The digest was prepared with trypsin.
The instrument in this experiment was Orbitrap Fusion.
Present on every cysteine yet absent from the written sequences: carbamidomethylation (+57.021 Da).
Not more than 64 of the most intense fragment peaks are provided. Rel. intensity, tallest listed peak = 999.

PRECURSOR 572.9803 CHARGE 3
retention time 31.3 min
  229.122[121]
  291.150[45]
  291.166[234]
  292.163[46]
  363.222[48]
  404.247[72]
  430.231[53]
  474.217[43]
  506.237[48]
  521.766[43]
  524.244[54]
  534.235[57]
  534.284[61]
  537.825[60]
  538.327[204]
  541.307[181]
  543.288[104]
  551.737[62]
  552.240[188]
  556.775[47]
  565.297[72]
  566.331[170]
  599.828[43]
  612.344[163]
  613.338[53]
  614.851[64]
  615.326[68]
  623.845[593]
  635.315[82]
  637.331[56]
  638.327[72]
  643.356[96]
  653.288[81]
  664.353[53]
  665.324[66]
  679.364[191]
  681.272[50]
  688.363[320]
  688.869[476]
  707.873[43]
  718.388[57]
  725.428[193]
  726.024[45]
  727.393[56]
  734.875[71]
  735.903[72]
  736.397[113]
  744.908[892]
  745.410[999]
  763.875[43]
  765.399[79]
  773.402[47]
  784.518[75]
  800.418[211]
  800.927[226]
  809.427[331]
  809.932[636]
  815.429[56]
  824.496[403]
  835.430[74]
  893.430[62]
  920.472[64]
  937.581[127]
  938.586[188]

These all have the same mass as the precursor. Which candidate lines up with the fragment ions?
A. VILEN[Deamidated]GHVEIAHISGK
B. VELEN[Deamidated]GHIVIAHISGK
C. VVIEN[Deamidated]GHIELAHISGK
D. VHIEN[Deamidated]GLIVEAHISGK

B fits best. Count the b and y ions that match: 7 for A, 16 for B, 7 for C and 5 for D.

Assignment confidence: 0.99
Peak labels: y14^2 M+1 745.41, y14^2 744.91, y15^2 M+1 809.93, y12^2 623.85, y13^2 M+1 688.87, y8 824.50, y15^2 809.43, y13^2 688.36, y3 291.17, y15-NH3^2 800.93, y15-H2O^2 800.42, y7 725.43, y13-H2O^2 679.36, y5 541.31, y11^2 566.33, y6 612.34, y9 937.58, b2 229.12, y14-NH3^2 736.40, y4 404.25, y14-H2O^2 735.90, y12-NH3^2 615.33, y12-H2O^2 614.85, b8 893.43, y10^2 537.83, y7^2 363.22